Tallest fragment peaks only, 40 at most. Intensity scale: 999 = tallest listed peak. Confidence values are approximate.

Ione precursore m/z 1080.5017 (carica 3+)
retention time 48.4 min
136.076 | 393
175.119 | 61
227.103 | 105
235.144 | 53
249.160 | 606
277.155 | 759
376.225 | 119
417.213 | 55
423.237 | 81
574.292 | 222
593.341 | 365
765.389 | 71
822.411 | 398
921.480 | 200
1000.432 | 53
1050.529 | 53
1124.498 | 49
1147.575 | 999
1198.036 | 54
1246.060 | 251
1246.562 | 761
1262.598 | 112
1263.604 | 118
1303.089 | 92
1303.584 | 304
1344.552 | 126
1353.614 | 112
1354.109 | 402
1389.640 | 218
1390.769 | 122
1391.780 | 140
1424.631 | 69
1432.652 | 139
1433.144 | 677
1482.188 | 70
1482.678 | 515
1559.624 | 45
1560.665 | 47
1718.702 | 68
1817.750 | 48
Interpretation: IYVSATNPFTFTEYTGYDPEVGGDGIFTR with a sodium ion in place of a proton (+21.982 Da); the site is not settled, probability 90%
Neutral mass: 3238.483 Da
Labelled peaks: 136.076 = imm(Y); 175.119 = y(1); 227.103 = int. PE; 249.160 = a(2); 277.155 = b(2); 376.225 = b(3); 423.237 = y(3); 574.292 = y(11)++; 593.341 = y(5); 765.389 = y(7); 822.411 = y(8); 921.480 = y(9); 1050.529 = y(10); 1147.575 = y(11); 1246.060 = y(22)++; 1262.598 = y(12); 1263.604 = y(12) isotope; 1303.089 = y(23)++; 1353.614 = y(24)++; 1432.652 = y(26)++; 1482.188 = y(27)++; 1482.678 = y(14)

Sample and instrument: The study covers Cellulophaga lytica and Pseudosulfitobacter pseudonitzschiae. Cleaved with trypsin. The instrument in this experiment was Orbitrap Exploris 480; ions were fragmented by HCD.